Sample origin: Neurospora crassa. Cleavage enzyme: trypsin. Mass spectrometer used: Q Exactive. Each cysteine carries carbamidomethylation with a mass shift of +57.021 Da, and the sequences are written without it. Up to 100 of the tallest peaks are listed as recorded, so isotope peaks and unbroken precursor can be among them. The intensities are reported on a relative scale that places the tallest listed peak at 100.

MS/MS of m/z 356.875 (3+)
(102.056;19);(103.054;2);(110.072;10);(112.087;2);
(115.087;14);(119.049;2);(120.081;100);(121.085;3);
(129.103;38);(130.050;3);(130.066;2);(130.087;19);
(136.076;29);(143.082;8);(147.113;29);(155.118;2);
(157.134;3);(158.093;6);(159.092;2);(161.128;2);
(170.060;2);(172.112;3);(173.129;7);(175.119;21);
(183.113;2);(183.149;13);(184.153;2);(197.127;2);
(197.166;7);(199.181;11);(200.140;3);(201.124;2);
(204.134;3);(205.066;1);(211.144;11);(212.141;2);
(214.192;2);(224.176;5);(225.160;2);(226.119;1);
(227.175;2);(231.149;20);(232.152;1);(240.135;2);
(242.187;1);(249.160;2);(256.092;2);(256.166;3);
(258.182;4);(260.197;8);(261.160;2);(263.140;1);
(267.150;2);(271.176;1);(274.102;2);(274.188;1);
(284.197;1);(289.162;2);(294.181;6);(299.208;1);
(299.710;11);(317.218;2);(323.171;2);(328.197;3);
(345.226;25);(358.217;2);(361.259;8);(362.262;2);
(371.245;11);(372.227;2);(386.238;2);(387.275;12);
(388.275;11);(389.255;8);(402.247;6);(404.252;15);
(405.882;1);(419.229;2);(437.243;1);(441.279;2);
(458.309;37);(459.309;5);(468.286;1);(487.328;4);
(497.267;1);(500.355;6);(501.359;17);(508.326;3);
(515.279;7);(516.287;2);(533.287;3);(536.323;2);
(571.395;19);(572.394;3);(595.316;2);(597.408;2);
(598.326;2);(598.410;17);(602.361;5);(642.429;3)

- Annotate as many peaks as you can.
  147.11 (y1); 260.20 (y2); 404.25 (y4); 267.15 (y5 2+); 242.19 (b2); 389.26 (b3); 536.32 (b4); 129.10 (y1-H2O); 130.09 (y1-NH3); 386.24 (y4-H2O); 515.28 (y5-H2O); 224.18 (b2-H2O); 225.16 (b2-NH3); 371.25 (b3-H2O); 372.23 (b3-NH3); 214.19 (a2); 361.26 (a3); 508.33 (a4); 256.09 (int. EGS-H2O); 274.10 (int. EGS); 102.06 (Imm-E); 120.08 (Imm-F); 121.09 (Imm-F M+1); 362.26 (a3 M+1); 516.29 (y5-H2O M+1)

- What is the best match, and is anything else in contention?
  KIFFEGSIK (prob. 98%)

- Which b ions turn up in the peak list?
  b2, b3 and b4.

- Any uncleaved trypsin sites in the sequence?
  Count: 1. Location: after K1.